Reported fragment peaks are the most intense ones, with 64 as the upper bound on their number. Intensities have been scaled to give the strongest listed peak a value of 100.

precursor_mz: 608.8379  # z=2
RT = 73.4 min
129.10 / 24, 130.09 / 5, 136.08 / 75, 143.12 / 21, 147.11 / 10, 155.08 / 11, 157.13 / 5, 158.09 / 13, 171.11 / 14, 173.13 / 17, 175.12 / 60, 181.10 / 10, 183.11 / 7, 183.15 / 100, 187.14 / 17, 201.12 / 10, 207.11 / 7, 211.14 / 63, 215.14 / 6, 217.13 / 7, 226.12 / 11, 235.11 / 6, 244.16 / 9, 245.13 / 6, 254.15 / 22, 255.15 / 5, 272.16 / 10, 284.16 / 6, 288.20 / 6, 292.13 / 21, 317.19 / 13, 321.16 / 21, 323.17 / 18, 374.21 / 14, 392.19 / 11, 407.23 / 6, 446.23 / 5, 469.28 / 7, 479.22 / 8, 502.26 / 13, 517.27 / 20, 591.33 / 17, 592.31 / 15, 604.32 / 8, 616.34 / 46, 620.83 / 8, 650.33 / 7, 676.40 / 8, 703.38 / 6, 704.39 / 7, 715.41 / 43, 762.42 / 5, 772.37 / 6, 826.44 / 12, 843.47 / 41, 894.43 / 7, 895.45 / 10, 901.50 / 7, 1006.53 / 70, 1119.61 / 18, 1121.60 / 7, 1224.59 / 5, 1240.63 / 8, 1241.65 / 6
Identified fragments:
immonium Y 136.08
internal-VA-CO 143.12
y1-NH3 158.09
internal-VA 171.11
y1 175.12
a2 183.15
b2 211.14
internal-YQ 292.13
y3 317.19
b3 374.21
y4 446.23
b4 502.26
y5 517.27
y6 616.34
y7 715.41
y8-NH3 826.44
y8 843.47
y9 1006.53
y10 1119.61
First choice: PLYQVVAEAAR (confidence 99%)
Mods: none
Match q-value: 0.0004
From protein: Orotidine 5'-phosphate decarboxylase (pyrF, Q1LIV4)
Protein positions: 164-174
Protein's organism: Cupriavidus metallidurans
Observed mass: 1215.661 Da
Residues the ladder does not order: none

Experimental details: Sample from Cupriavidus metallidurans CH34. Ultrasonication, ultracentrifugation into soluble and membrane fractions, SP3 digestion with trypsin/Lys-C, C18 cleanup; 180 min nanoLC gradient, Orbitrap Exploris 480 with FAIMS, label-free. Recorded for this sample: medium: Tris-buffered mineral salt medium with sodium gluconate. Proteins were cut into peptides with trypsin. Which instrument and fragmentation? Orbitrap Exploris 480 and HCD.